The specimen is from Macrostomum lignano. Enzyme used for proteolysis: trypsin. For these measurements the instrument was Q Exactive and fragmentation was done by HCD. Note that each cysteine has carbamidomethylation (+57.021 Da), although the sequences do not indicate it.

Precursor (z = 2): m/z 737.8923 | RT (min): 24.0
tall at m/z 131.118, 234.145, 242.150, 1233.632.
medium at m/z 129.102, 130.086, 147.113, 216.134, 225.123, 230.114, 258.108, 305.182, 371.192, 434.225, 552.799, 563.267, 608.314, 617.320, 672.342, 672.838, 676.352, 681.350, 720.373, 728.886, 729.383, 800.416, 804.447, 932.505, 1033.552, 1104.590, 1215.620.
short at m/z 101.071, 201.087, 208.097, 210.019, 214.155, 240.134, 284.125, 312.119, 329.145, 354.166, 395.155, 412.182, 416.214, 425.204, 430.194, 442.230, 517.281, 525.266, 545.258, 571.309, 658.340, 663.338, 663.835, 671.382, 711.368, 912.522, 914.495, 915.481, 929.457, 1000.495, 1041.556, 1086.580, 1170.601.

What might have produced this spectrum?
#1 LQEATQKLEEASK | secure, 99%

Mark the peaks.
mz,ion
242.150,b2
1233.632,y11
234.145,y2
672.838,y12-NH3^2
225.123,b2-NH3
371.192,b3
1104.590,y10
1033.552,y9
676.352,y6
305.182,y3
129.102,y1-H2O
147.113,y1
804.447,y7
563.267,y5
672.342,y12-H2O^2
434.225,y4
617.320,y11^2
681.350,y12^2
130.086,y1-NH3
258.108,internal-QE
1215.620,y11-H2O
932.505,y8
729.383,precursor-NH3^2
608.314,y11-H2O^2
728.886,precursor-H2O^2
230.114,internal-TQ
216.134,y2-H2O
552.799,y10^2
329.145,internal-QEA
442.230,b4
915.481,y8-NH3
101.071,immonium Q
214.155,a2
416.214,y4-H2O
912.522,b8
658.340,y6-H2O
517.281,y9^2
1041.556,b9
1170.601,b10
354.166,b3-NH3
430.194,internal-QEAT
525.266,b5-H2O
201.087,internal-EA
914.495,y8-H2O
425.204,b4-NH3
1086.580,y10-H2O
545.258,y5-H2O

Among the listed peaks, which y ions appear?
y1, y2, y3, y4, y5, y6, y7, y8, y9, y10, y11 and y12.

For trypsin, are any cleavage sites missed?
Cleavage did not occur after K7; the total is 1.

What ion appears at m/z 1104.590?
m/z 1104.590 is labelled y10, which refers to the last 10 residues (ATQKLEEASK), charge 1+.

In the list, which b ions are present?
b2, b3, b4, b8, b9 and b10.